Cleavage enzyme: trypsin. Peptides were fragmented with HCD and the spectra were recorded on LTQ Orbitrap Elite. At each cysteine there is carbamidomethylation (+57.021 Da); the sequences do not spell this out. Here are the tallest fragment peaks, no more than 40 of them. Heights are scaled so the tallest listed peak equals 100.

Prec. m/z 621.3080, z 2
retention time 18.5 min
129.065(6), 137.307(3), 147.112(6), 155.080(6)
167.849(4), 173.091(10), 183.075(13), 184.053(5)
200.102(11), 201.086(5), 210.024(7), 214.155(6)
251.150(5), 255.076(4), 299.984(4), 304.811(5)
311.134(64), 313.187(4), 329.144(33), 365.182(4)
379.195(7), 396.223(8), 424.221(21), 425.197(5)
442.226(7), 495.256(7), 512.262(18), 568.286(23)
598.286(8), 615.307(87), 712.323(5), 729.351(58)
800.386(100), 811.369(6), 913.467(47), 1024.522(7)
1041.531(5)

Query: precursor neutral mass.
Subtract 1.00728 from the m/z and multiply the result by 2: 1240.601 Da.

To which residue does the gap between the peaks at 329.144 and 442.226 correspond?
Here the gap is 113.082, a match for leucine or isoleucine (L/I) with its residue mass of 113.084.

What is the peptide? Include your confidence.
EAQLANPNQEK - high, 99%

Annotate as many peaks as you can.
800.386 -> y7; 615.307 -> y5; 311.134 -> b3-H2O; 729.351 -> y6; 913.467 -> y8; 329.144 -> b3; 424.221 -> b4-H2O; 512.262 -> y9-H2O 2+; 183.075 -> b2-H2O; 200.102 -> int. AQ; 173.091 -> a2; 396.223 -> int. LANP; 598.286 -> y5-NH3; 442.226 -> b4; 495.256 -> b5-H2O; 147.112 -> y1; 425.197 -> b4-NH3; 712.323 -> y6-NH3; 201.086 -> b2; 1041.531 -> y9; 313.187 -> int. AQL; 365.182 -> y6 2+

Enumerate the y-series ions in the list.
y1, y5, y6, y7, y8 and y9.

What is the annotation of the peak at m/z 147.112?
m/z: 147.112 | Ion: y1 | Description: the last residue (K), charge 1+